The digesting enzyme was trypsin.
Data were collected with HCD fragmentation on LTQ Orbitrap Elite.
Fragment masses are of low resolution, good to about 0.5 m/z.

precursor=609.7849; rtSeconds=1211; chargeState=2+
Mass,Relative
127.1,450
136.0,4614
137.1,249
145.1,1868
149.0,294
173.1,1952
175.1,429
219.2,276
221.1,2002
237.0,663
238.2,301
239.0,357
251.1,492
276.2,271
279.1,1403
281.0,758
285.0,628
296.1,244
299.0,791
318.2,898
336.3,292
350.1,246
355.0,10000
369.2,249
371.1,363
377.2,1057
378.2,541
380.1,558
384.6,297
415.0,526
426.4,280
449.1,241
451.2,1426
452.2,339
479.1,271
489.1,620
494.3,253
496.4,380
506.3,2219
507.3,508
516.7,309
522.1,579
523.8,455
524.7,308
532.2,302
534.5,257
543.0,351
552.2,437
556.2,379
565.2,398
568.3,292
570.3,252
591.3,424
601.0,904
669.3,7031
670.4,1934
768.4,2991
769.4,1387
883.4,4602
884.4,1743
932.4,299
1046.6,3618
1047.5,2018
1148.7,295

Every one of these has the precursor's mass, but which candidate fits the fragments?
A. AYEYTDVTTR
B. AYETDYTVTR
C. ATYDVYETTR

The answer is ATYDVYETTR, option C. Matched ions (b and y): 5 for A, 3 for B and 13 for C.

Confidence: 0.99
Ions assigned:
| m/z | ion |
|---|---|
| 669.3 | y5 |
| 136.0 | imm(Y) |
| 883.4 | y7 |
| 1046.6 | y8 |
| 768.4 | y6 |
| 506.3 | y4 |
| 1047.5 | y8 M+1 |
| 173.1 | b2 |
| 670.4 | y5 M+1 |
| 145.1 | a2 |
| 884.4 | y7 M+1 |
| 451.2 | b4 |
| 769.4 | y6 M+1 |
| 377.2 | y3 |
| 601.0 | p-H2O²⁺ |
| 318.2 | b3-H2O |
| 507.3 | y4 M+1 |
| 523.8 | y8²⁺ |
| 175.1 | y1 |
| 452.2 | b4 M+1 |
| 532.2 | b5-H2O |
| 276.2 | y2 |